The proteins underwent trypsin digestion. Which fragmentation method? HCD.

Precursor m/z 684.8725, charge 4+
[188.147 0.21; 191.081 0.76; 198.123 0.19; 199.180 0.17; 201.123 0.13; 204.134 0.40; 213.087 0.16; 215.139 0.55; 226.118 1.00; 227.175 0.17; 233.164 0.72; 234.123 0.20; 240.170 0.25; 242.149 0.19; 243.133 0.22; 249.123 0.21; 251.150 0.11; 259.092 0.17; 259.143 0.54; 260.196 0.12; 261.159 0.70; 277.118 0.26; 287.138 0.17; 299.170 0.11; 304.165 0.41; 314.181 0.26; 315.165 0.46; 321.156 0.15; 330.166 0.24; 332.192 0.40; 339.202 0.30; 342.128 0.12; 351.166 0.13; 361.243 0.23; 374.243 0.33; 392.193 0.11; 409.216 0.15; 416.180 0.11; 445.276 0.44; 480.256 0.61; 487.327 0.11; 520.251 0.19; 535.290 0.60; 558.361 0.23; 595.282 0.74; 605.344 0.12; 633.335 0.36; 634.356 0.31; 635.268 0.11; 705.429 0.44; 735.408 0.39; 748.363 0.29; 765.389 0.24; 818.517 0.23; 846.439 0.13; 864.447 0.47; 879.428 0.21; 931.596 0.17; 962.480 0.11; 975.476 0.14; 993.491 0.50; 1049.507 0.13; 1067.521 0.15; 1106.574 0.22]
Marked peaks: 204.134: y2, 332.192: y3, 445.276: y4, 558.361: y5, 705.429: y6, 818.517: y7, 931.596: y8, 215.139: b2, 330.166: b3, 314.181: y3-H2O, 315.165: y3-NH3, 299.170: int(IQG), 339.202: int(PQL), 374.243: int(LIF), 487.327: int(LIFI), 520.251: int(PN[Deamidated]GLH), 633.335: int(PN[Deamidated]GLHL)
Peptide candidates: {"TIDPN[Deamidated]GLHLPSYSPSPQLIFIIQGK": "medium, 70%"}
Measured neutral mass: 2735.461 Da